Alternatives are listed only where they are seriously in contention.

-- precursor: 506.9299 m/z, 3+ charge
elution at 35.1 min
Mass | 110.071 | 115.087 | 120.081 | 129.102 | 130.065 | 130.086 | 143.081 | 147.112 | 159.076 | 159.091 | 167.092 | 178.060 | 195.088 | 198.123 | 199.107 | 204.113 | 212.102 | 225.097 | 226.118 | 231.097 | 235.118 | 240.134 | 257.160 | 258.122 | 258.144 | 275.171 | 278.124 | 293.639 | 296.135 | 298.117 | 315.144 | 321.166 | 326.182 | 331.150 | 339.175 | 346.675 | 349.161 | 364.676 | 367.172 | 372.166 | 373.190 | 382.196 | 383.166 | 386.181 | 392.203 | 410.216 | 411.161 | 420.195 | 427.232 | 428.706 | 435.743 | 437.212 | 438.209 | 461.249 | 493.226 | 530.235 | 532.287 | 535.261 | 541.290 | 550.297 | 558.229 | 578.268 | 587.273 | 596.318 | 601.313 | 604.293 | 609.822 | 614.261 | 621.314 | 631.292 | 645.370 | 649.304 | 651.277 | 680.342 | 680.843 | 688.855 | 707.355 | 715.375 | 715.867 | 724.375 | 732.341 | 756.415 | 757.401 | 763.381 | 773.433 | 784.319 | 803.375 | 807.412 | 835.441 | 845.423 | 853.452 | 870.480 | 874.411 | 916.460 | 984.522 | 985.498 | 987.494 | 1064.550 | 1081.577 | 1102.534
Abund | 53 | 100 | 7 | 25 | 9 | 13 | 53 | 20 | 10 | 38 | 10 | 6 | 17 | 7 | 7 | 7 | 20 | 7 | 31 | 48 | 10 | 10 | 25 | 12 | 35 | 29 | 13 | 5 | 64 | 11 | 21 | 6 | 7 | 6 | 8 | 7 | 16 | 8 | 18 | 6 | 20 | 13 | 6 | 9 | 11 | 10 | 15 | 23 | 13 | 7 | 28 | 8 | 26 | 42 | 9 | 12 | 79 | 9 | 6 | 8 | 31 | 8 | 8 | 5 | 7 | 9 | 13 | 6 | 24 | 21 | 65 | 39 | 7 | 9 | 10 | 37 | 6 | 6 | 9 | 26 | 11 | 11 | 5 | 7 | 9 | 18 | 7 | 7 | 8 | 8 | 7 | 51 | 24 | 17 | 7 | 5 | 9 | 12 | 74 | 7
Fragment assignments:
147.11 → y1
275.17 → y2
461.25 → y3
532.29 → y4
645.37 → y5
773.43 → y6
870.48 → y7
435.74 → y7²⁺
984.52 → y8
1081.58 → y9
541.29 → y9²⁺
609.82 → y10²⁺
688.86 → y12²⁺
724.38 → y13²⁺
143.08 → b2
438.21 → b5
535.26 → b6
649.30 → b7
874.41 → b9
987.49 → b10
129.10 → y1-H2O
130.09 → y1-NH3
257.16 → y2-H2O
258.14 → y2-NH3
853.45 → y7-NH3
427.23 → y7-NH3²⁺
1064.55 → y9-NH3
601.31 → y10-NH3²⁺
680.34 → y12-NH3²⁺
715.38 → y13-H2O²⁺
715.87 → y13-NH3²⁺
226.12 → b3-H2O
420.20 → b5-H2O
631.29 → b7-H2O
364.68 → b8-H2O²⁺
428.71 → b9-H2O²⁺
115.09 → a2
410.22 → a5
159.08 → int. TG
167.09 → int. GH-CO
195.09 → int. GH
212.10 → int. PN
235.12 → int. HP
258.12 → int. AW
278.12 → int. TGH-H2O
296.14 → int. TGH
315.14 → int. WQ
349.16 → int. HPN
367.17 → int. ATGH
386.18 → int. AWQ
437.21 → int. PNPQ
550.30 → int. PNPQI
596.32 → int. PQIAW
110.07 → H immonium
159.09 → W immonium
680.84 → y12-NH3²⁺+i
Best candidate: AATGHPNPQIAWQK 0.99
Mods: none | Elemental formula: C68H103N21O19 | Precursor mass error: -4.0 ppm | Bond coverage: 12 of 13 | Order taken from the database: T3-G4

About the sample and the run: Material from Homo sapiens was analysed. Fragmentation technique: HCD.